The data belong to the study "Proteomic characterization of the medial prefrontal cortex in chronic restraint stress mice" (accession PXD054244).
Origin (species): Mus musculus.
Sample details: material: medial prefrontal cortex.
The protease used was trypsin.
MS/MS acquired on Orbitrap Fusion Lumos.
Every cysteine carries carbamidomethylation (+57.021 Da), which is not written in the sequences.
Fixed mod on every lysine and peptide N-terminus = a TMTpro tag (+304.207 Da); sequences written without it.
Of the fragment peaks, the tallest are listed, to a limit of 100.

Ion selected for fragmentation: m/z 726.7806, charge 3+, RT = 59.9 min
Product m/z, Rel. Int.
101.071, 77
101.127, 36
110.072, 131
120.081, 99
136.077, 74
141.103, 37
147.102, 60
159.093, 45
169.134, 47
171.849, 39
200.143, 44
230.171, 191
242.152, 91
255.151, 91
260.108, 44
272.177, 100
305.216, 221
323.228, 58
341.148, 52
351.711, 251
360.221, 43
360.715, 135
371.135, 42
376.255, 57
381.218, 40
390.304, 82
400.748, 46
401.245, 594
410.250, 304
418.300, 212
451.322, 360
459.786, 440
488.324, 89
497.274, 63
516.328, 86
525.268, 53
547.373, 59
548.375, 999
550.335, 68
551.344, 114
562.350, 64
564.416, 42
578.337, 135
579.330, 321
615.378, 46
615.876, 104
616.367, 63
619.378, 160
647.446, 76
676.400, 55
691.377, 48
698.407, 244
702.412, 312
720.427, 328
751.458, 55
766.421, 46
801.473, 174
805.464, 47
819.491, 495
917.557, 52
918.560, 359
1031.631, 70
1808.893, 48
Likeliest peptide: ATAATVVLQAMGLVPK (confidence 0.99)
PTMs: only the fixed ones
Precursor error: +4.4 ppm
Matched intensity: 41%
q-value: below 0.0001
Protein: Son DNA binding protein (Son, H9KV00)
Protein positions: 2447-2462
Species: Mus musculus
Order not fixed by the main ion series: T2-A4, Q9-L13
Annotated peaks:
101.071 imm Q
260.108 AMG internal
305.216 cleaved tag
376.255 b1
451.322 y1
548.375 y2
619.378 b4
647.446 y3
702.412 b5-H2O
720.427 b5
801.473 b6-H2O
819.491 b6
918.560 b7
1031.631 b8